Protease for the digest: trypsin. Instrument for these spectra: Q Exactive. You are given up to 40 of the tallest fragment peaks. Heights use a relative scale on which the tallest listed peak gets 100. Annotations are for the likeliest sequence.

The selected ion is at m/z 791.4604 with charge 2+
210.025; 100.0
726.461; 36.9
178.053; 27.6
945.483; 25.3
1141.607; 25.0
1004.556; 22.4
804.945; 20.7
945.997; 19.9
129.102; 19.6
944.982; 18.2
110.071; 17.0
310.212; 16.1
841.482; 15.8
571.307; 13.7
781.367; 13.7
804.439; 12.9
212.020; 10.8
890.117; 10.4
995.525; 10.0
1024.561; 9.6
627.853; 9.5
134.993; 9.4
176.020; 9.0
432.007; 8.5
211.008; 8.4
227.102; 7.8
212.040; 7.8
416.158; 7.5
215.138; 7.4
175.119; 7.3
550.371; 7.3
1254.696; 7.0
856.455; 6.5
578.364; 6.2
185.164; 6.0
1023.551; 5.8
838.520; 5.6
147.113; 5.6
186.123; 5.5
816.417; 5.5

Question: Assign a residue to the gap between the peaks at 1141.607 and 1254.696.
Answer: A gap of 113.089 fits leucine or isoleucine (L/I), residue mass 113.084.

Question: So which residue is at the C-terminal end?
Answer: Arginine, written R.

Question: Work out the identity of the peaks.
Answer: 175.119 -> y1 | 726.461 -> y6 | 841.482 -> y7 | 1004.556 -> y8 | 1141.607 -> y9 | 571.307 -> y9²⁺ | 1254.696 -> y10 | 627.853 -> y10²⁺ | 215.138 -> b2 | 578.364 -> b5 | 856.455 -> b7 | 310.212 -> b3-H2O | 550.371 -> a5 | 416.158 -> internal HYD | 110.071 -> immonium H

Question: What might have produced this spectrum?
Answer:
  LTLLHYDPVVKQR (very high)

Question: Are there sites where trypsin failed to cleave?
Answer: Number missed: 1, directly after K11.